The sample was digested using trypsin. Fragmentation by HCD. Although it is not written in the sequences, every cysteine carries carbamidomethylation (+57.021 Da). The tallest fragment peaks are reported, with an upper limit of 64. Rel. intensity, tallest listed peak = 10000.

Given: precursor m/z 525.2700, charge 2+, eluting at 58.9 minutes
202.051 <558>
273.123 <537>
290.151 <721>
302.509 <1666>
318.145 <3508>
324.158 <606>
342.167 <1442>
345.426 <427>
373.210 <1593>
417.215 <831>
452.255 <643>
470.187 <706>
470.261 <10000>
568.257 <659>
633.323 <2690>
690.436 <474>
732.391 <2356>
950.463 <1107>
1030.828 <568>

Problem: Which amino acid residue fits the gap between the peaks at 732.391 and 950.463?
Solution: The gap equals 218.072 and corresponds to tryptophan (W) with dioxidation, which has a residue mass of 218.069.

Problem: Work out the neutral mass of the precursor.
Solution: The m/z less the proton mass (1.00728), all multiplied by 2, is 1048.525 Da.

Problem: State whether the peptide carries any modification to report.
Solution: Yes, it carries dioxidation on W2.

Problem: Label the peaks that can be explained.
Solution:
y3: 373.21
y4: 470.26
y5: 633.32
y6: 732.39
y7: 950.46
b2: 318.15
b3: 417.22
y4-H2O: 452.26
a2: 290.15
int. PPE: 324.16

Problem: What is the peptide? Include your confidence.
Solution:
- VW(diox)VYPPEK (90%)

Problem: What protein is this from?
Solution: Hemopexin (HPX, P02790), residues 116 to 123.

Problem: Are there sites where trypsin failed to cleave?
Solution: None present.